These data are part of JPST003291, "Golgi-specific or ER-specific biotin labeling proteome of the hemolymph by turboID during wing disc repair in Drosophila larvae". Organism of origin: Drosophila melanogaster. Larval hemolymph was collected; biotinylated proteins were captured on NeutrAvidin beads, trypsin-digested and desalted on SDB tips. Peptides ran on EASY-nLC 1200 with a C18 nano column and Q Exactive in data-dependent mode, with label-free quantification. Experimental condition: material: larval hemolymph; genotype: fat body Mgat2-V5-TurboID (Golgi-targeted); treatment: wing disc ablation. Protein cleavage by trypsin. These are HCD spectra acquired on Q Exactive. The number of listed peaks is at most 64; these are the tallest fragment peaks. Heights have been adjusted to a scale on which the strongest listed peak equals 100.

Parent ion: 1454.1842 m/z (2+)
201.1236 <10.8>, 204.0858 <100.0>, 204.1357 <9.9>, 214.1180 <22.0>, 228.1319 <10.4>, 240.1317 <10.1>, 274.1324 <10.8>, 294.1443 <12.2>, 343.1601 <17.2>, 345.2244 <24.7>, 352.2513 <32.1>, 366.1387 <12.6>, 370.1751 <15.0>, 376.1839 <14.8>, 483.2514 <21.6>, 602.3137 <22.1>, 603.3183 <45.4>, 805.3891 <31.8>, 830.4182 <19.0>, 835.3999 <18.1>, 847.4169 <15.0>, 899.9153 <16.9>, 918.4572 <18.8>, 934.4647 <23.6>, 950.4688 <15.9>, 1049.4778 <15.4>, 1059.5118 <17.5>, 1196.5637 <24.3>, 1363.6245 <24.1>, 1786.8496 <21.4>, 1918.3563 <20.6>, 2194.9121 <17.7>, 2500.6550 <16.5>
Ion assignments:
376.18: y3 +NDK
835.40: y7
934.46: y8 +V
1049.48: y9 +D
1196.56: y10 +F
214.12: b2 +NV
343.16: b3 +E
Best hit: NVEVSDLTTYFDLVDFDVTNMLNDK (fairly high, 90%)
Calculated mass: 2906.3532 Da
Mass error: +0.2 ppm
Intensity explained: 19%
Bond coverage: 7 of 24
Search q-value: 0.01
Protein match: Larval serum protein 1 beta chain (Lsp1beta, P11996)
Location: 520-544
Measured neutral mass: 2906.354 Da
Residues whose order the peaks leave open: N1-V2, V4-D15, T19-L22, N23-K25